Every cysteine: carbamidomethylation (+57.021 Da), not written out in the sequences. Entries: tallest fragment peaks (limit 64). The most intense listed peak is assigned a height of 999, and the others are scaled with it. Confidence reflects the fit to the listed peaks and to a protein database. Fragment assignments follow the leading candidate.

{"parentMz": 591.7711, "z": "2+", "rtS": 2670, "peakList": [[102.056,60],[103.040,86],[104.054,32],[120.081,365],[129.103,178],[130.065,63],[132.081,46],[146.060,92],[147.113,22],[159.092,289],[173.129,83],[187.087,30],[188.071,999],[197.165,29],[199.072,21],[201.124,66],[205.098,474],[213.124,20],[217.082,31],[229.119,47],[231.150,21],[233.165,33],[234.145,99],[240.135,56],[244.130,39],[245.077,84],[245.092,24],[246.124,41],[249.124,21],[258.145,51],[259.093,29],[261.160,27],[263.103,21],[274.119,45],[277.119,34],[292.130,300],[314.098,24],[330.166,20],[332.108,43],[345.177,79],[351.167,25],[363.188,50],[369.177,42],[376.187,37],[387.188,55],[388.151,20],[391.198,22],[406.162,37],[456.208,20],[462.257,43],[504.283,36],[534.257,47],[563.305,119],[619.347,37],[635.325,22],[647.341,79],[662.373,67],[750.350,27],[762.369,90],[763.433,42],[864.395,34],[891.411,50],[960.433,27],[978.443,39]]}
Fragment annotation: y(1) 205.098 | y(2) 292.130 | b(2) 258.145 | b(3) 387.188 | b(4) 534.257 | b(5) 647.341 | b(6) 762.369 | b(7) 891.411 | b(8) 978.443 | y(1)-H2O 187.087 | y(2)-H2O 274.119 | b(2)-H2O 240.135 | b(3)-H2O 369.177 | b(8)-H2O 960.433 | a(5) 619.347 | internal DES-H2O 314.098 | internal DES 332.108 | internal FLD 376.187 | internal EEF-H2O 388.151 | internal EEF 406.162 | imm(E) 102.056 | imm(F) 120.081 | imm(W) 159.092
Leading candidate: KEEFLDESW (99%)
Calculated monoisotopic mass: 1181.5241 Da | Mass error: +3.0 ppm | Intensity explained: 44% | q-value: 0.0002

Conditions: This sample is of Macrostomum lignano origin. Sample conditions: strain: DV1; material: tail tissue; extract: deglycosylated. enzyme=Lys-N. Which instrument and fragmentation? Q Exactive and HCD.